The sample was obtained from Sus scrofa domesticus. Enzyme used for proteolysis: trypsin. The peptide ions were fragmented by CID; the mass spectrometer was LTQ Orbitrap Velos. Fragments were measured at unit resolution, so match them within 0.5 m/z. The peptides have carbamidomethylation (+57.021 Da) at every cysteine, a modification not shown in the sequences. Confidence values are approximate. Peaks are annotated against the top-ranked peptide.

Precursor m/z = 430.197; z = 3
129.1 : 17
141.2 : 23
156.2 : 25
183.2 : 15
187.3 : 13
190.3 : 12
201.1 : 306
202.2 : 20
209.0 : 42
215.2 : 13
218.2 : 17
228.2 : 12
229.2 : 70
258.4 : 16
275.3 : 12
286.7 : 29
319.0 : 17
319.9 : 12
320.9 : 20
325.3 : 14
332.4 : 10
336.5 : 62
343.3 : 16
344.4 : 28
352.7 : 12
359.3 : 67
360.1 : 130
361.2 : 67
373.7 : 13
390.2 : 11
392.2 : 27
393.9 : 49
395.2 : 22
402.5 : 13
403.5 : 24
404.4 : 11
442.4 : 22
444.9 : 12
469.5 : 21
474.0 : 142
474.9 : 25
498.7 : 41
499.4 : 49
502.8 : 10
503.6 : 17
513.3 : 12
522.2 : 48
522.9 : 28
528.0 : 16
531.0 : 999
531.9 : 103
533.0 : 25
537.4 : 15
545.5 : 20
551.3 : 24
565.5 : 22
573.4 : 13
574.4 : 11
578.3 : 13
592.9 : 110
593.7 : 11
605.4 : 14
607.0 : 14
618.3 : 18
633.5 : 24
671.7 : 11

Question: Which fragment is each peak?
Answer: 531.0 (y8 2+), 201.1 (a2), 474.0 (y7 2+), 229.2 (b2), 359.3 (b6 2+), 336.5 (y5 2+), 393.9 (y6 2+)

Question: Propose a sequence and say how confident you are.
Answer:
1. DINCDVM[+15.9949]IHR, probability 0.98

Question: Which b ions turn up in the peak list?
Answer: b2 and b6.